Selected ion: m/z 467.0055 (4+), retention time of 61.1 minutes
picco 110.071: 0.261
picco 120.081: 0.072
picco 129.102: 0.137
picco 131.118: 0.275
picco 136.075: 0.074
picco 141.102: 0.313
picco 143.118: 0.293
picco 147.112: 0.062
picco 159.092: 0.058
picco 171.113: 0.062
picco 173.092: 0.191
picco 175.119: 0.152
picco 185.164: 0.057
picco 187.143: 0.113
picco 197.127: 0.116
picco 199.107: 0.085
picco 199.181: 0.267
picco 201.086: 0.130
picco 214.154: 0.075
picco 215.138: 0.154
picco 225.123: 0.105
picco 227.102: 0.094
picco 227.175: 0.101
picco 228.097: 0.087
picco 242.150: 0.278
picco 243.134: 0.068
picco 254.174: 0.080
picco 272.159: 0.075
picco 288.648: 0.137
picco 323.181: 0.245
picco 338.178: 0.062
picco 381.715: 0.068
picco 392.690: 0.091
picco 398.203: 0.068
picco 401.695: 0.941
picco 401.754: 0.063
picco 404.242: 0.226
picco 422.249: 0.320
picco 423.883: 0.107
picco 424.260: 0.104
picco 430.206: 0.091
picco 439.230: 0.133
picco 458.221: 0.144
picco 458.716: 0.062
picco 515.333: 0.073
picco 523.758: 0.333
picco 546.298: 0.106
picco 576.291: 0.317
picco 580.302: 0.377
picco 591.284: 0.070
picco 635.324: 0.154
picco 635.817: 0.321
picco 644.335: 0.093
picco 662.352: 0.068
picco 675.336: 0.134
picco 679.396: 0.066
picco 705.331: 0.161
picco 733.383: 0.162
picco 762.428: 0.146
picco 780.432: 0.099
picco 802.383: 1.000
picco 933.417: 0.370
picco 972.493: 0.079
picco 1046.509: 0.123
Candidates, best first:
* KH(cam)VLSGTLGIPEHTYR | 0.70
* another sequence or form | 0.30
Observed mass: 1863.993 Da
What each peak is: 110.071 (imm(H)) | 136.075 (imm(Y)) | 143.118 (int. LG-CO) | 171.113 (int. LG) | 175.119 (y1) | 187.143 (int. TL-CO) | 197.127 (int. TL-H2O) | 199.107 (int. PE-CO) | 215.138 (int. TL) | 227.102 (int. PE) | 272.159 (int. GTL) | 288.648 (y4(2+)) | 323.181 (b2) | 338.178 (y2) | 381.715 (b7-H2O(2+)) | 392.690 (y6-H2O(2+)) | 401.695 (y6(2+)) | 404.242 (b3-H2O) | 422.249 (b3) | 439.230 (y3) | 576.291 (y4) | 662.352 (b6-NH3) | 679.396 (b6) | 705.331 (y5) | 762.428 (b7-H2O) | 780.432 (b7) | 802.383 (y6) | 972.493 (y8)

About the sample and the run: Species of origin: Mus musculus. Sample details: genotype: wild type; material: forebrain; extract: integral membrane fraction (carbonate-extracted); time: adult. Protein cleavage by trypsin.